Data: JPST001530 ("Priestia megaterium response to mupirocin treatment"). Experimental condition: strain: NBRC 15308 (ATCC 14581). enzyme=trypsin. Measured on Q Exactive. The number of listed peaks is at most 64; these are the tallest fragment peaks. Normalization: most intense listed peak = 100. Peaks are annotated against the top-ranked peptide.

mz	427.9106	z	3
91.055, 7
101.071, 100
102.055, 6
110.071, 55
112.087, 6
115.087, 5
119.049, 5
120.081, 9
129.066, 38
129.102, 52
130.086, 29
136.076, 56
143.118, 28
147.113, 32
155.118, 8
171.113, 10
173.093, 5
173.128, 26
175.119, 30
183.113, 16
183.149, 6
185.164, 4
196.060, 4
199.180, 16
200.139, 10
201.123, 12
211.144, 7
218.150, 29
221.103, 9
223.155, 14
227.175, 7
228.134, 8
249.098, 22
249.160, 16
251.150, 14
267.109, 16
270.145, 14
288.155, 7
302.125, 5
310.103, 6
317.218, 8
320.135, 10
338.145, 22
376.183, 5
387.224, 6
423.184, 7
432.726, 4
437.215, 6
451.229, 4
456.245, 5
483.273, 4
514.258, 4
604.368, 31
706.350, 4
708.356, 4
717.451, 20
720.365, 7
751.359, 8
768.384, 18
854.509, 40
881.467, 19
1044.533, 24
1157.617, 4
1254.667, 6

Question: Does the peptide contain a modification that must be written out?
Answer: No, none to report.

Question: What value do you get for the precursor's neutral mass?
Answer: The m/z less the proton mass (1.00728), all multiplied by 3, is 1280.710 Da.

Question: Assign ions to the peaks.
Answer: a2 101.071; imm H 110.071; y1-18 129.102; y8 854.509; b2 129.066; y1 147.113; y6 604.368; y1-17 130.086; y2 218.150; int AV-28 143.118; int AEH 338.145; int EH-18 249.098; y7 717.451; int EH 267.109; int HI-28 223.155; int ISS-18 270.145; int HI 251.150; y2-17 201.123; int AEH-18 320.135; a3 200.139; int AV 171.113; y3 317.218; b3 228.134; int ISS 288.155; int VAEH 437.215; int SSLV 387.224; imm E 102.055; int AEHI 451.229; y9-18^2+ 483.273

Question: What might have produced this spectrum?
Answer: GAVAEHISSLVAK (almost certain, 99%)
Looks chimeric with: LLNDPLYIGNRHER, charge 4, m/z 428.23; its peaks: y1 175.119; b2 227.175; b4 456.245; y6 768.384; y7 881.467; y8 1044.533; y9 1157.617; y10 1254.667